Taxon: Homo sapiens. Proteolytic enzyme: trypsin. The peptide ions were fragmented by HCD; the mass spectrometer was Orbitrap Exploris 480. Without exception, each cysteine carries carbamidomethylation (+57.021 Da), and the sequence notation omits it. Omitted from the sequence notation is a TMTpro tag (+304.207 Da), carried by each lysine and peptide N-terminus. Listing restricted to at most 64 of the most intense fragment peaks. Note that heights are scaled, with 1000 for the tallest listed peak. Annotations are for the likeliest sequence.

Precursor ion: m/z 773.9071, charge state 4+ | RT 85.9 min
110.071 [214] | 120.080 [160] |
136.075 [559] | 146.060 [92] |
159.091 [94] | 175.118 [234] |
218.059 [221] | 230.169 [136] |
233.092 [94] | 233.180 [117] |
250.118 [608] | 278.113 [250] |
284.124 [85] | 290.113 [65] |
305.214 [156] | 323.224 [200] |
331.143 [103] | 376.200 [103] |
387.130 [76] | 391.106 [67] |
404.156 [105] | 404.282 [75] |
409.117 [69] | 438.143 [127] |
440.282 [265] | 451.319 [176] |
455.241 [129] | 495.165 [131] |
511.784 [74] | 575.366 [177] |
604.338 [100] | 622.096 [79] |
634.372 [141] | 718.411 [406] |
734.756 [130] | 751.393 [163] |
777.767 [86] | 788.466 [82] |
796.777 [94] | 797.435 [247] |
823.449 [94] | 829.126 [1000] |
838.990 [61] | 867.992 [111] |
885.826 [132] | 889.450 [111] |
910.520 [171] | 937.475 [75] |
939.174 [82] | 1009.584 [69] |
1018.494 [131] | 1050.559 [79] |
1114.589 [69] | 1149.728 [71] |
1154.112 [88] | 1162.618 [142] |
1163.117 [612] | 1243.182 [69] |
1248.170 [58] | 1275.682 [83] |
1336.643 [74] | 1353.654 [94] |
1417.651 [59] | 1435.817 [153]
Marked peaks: [(175.118, "y1 +R"), (604.338, "y5"), (1149.728, "y7 +KI"), (575.366, "y7²⁺"), (1435.817, "y10 +GND"), (718.411, "y10²⁺"), (867.992, "y12²⁺ +WL"), (136.075, "Y immonium"), (159.091, "W immonium"), (305.214, "cleaved tag")]
Interpretation: NYCGLPGEYWLGNDKISQLTR, 0.90
Mods: only the fixed ones | Theoretical neutral mass: 3091.6046 Da | Bond coverage: 5 of 20 | Species: Homo sapiens | Precursor neutral mass: 3091.599 Da